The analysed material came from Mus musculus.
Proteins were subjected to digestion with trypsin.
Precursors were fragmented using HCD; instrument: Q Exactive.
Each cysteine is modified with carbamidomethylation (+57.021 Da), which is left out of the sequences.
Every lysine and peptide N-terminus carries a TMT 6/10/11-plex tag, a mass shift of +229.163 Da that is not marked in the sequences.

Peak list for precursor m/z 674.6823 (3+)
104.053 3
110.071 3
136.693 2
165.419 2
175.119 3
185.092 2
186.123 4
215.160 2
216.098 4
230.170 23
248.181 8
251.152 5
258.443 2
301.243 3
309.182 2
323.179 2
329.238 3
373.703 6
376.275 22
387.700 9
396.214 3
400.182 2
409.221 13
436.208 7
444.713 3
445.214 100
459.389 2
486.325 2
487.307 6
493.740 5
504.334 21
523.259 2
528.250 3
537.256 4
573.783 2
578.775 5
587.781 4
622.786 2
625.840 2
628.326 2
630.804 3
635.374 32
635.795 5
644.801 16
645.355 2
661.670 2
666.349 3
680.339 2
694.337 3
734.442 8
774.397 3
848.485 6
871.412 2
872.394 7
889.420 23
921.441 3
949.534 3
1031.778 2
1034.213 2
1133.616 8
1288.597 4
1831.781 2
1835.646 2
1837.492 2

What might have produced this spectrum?
RDGSEDPSTNVMQK (prob. 0.99)

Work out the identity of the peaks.
y1 (376.275) | y2 (504.334) | y3 (635.374) | y4 (734.442) | y5 (848.485) | y6 (949.534) | y8 (1133.616) | b2²⁺ (251.152) | b4 (645.355) | b4²⁺ (323.179) | b5 (774.397) | b5²⁺ (387.700) | b6 (889.420) | b6²⁺ (445.214) | b7²⁺ (493.740) | b8²⁺ (537.256) | b9²⁺ (587.781) | b10 (1288.597) | b10²⁺ (644.801) | b11²⁺ (694.337) | y2-H2O (486.325) | y2-NH3 (487.307) | y10-H2O²⁺ (680.339) | b4-NH3 (628.326) | b6-H2O (871.412) | b6-NH3 (872.394) | b6-H2O²⁺ (436.208) | b8-H2O²⁺ (528.250) | b9-H2O²⁺ (578.775) | b10-H2O²⁺ (635.795) | int. PS (185.092) | int. TN (216.098) | int. PSTN (400.182) | imm(M) (104.053) | tag ion (230.170)